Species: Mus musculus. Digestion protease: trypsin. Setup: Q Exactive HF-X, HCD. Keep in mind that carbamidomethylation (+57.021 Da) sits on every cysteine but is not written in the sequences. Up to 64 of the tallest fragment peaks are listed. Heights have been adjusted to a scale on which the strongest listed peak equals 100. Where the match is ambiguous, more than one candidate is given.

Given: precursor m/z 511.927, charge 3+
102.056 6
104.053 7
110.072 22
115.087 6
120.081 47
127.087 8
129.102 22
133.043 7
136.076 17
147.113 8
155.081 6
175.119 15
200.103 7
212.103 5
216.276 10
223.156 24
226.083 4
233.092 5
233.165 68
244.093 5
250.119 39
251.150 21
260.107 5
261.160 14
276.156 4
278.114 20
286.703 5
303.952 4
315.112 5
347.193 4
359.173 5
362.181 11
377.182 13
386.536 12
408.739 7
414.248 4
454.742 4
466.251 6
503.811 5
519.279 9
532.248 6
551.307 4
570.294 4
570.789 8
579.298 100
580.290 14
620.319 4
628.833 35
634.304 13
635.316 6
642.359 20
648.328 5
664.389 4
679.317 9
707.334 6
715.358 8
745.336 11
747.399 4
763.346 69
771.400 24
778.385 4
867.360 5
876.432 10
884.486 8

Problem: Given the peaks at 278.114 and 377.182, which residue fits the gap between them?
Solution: The gap amounts to 99.068; the matching residue is valine (V) at residue mass 99.068.

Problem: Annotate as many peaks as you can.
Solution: {"102.056": "imm. E", "136.076": "imm. Y", "175.119": "y1", "250.119": "a2", "278.114": "b2", "286.703": "y4 2+", "359.173": "b3-H2O", "377.182": "b3", "386.536": "y9 3+", "408.739": "y6 2+", "466.251": "y7 2+", "570.294": "y9-H2O 2+", "570.789": "y9-NH3 2+", "579.298": "y9 2+", "620.319": "y10-NH3 2+", "628.833": "y10 2+"}

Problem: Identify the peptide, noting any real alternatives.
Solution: NYVPEDEDLKRR
Reliability: 0.99
Further peaks fit a co-eluting peptide: FIEDTAAEK [z=2] - y1 147.113, b2 261.160, y2 276.156, y3 347.193, y5 519.279, y6 634.304, y7 763.346, y8 876.432